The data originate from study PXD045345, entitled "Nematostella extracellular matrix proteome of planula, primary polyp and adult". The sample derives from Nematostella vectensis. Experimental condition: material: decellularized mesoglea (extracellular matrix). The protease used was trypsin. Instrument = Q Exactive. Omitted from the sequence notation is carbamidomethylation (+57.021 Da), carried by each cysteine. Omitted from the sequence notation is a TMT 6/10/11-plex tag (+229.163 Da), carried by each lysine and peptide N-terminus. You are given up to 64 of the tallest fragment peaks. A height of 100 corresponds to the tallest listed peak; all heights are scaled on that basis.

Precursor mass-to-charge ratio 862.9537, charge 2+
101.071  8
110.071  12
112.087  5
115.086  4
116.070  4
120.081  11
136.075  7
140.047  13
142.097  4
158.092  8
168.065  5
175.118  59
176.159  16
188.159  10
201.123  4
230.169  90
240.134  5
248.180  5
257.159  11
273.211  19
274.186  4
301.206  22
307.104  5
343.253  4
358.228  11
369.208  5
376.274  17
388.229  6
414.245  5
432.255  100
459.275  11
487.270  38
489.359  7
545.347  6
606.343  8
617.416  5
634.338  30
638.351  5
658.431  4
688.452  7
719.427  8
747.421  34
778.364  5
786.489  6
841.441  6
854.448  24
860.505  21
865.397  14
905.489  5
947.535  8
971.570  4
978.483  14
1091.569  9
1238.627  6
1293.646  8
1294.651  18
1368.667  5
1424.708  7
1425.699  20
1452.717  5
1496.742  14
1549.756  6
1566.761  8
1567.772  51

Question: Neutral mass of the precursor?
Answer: With 1.00728 as the proton mass, (m/z − 1.00728) × 2 = 1723.893 Da.

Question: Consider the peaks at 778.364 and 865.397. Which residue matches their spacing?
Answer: The separation is 87.033, consistent with serine (S) at residue mass 87.032.

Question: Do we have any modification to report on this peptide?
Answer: Nope.

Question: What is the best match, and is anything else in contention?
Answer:
1) AGEFLLSSGSDGTVR | 99%

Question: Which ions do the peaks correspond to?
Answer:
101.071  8 ?
110.071  12 ?
112.087  5 immonium R-NH3
115.086  4 ?
116.070  4 ?
120.081  11 immonium F
136.075  7 ?
140.047  13 ?
142.097  4 ?
158.092  8 y1-NH3
168.065  5 ?
175.118  59 y1
176.159  16 ?
188.159  10 ?
201.123  4 int. LS
230.169  90 cleaved tag
240.134  5 ?
248.180  5 ?
257.159  11 y2-NH3
273.211  19 a1
274.186  4 y2
301.206  22 b1
307.104  5 ?
343.253  4 ?
358.228  11 b2
369.208  5 ?
376.274  17 ?
388.229  6 ?
414.245  5 y4-H2O
432.255  100 y4
459.275  11 a3
487.270  38 b3
489.359  7 ?
545.347  6 ?
606.343  8 a4
617.416  5 ?
634.338  30 b4
638.351  5 ?
658.431  4 ?
688.452  7 ?
719.427  8 a5
747.421  34 b5
778.364  5 y8
786.489  6 ?
841.441  6 ?
854.448  24 ?
860.505  21 b6
865.397  14 y9
905.489  5 ?
947.535  8 b7
971.570  4 ?
978.483  14 y10
1091.569  9 y11
1238.627  6 y12
1293.646  8 b11
1294.651  18 ?
1368.667  5 ?
1424.708  7 y14
1425.699  20 ?
1452.717  5 ?
1496.742  14 ?
1549.756  6 ?
1566.761  8 ?
1567.772  51 ?

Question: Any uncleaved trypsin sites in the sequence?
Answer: No missed sites.

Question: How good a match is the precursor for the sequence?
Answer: Calculated m/z 862.9545 implies an error of -0.9 ppm.

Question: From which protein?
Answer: Sperm-associated antigen 16 protein (NEMVEDRAFT_v1g192584, A7SR29), residues 575 to 589.